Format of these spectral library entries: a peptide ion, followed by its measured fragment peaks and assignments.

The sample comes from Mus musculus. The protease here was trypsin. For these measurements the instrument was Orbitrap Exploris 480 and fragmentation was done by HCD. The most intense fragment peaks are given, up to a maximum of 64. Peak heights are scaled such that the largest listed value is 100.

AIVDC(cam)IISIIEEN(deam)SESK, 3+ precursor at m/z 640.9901
BEGIN PEAKS
110.071 (rel. 18)
120.081 (rel. 71)
129.101 (rel. 16) y1-H2O
132.102 (rel. 39)
136.076 (rel. 29)
147.113 (rel. 19) y1
157.134 (rel. 57) a2
159.092 (rel. 12)
169.134 (rel. 16)
173.129 (rel. 25)
175.119 (rel. 11)
183.112 (rel. 9)
185.129 (rel. 41) b2
187.144 (rel. 12)
201.124 (rel. 50)
203.140 (rel. 34)
213.160 (rel. 13)
215.140 (rel. 15)
217.136 (rel. 15)
219.112 (rel. 11)
229.120 (rel. 13)
234.143 (rel. 9) y2
243.134 (rel. 16)
296.195 (rel. 13)
300.156 (rel. 19)
369.175 (rel. 12)
375.133 (rel. 10) internal VDC(cam)
387.191 (rel. 11)
429.237 (rel. 17)
450.220 (rel. 25) y4
482.258 (rel. 14)
488.219 (rel. 12) internal IVDC(cam)
500.273 (rel. 16)
529.349 (rel. 19)
565.247 (rel. 28) y5
600.383 (rel. 26)
632.365 (rel. 12)
635.065 (rel. 13)
670.331 (rel. 10)
671.419 (rel. 100)
672.336 (rel. 27) b6
694.289 (rel. 25) y6
739.406 (rel. 14)
777.791 (rel. 13)
783.403 (rel. 11)
784.510 (rel. 55)
785.430 (rel. 14) b7
806.334 (rel. 11)
823.332 (rel. 51) y7
854.433 (rel. 12)
855.544 (rel. 35)
872.474 (rel. 12)
874.451 (rel. 9)
936.414 (rel. 34) y8
948.412 (rel. 17)
966.422 (rel. 54)
970.572 (rel. 80)
980.475 (rel. 10)
1036.472 (rel. 13)
1079.494 (rel. 17)
1083.656 (rel. 23)
1136.535 (rel. 19) y10
1170.698 (rel. 12)
1249.610 (rel. 11) y11
END PEAKS
Confidence: 99%

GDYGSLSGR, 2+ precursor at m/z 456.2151
BEGIN PEAKS
110.071 (rel. 34)
120.081 (rel. 12)
127.050 (rel. 11)
129.102 (rel. 50)
130.087 (rel. 14)
136.076 (rel. 100) imm. Y
147.113 (rel. 22)
159.076 (rel. 7)
169.134 (rel. 43)
173.056 (rel. 8) b2
175.119 (rel. 24) y1
183.077 (rel. 6)
187.069 (rel. 13)
187.088 (rel. 5)
197.129 (rel. 28)
199.181 (rel. 38)
200.103 (rel. 10)
221.095 (rel. 6)
227.175 (rel. 9)
235.119 (rel. 7)
237.135 (rel. 6)
246.124 (rel. 7)
248.161 (rel. 16)
248.654 (rel. 8)
263.139 (rel. 15)
286.140 (rel. 8)
314.174 (rel. 7)
319.173 (rel. 17) y3
328.163 (rel. 6)
339.683 (rel. 14)
359.241 (rel. 8)
363.708 (rel. 7)
369.223 (rel. 10)
387.199 (rel. 5)
432.258 (rel. 16) y4
433.254 (rel. 5)
437.226 (rel. 9)
465.222 (rel. 12)
478.249 (rel. 13)
484.251 (rel. 8)
496.300 (rel. 20)
504.253 (rel. 8)
519.289 (rel. 30) y5
546.286 (rel. 9)
558.297 (rel. 8) y6-H2O
571.790 (rel. 37)
576.311 (rel. 75) y6
578.310 (rel. 6)
581.304 (rel. 17)
597.297 (rel. 5)
615.312 (rel. 16)
627.337 (rel. 22)
635.285 (rel. 6)
641.327 (rel. 11)
650.292 (rel. 9)
653.350 (rel. 10)
660.346 (rel. 7)
678.358 (rel. 85)
713.458 (rel. 10)
714.376 (rel. 37)
726.406 (rel. 12)
739.371 (rel. 15) y7
813.451 (rel. 14)
815.423 (rel. 7)
END PEAKS
Confidence: 99%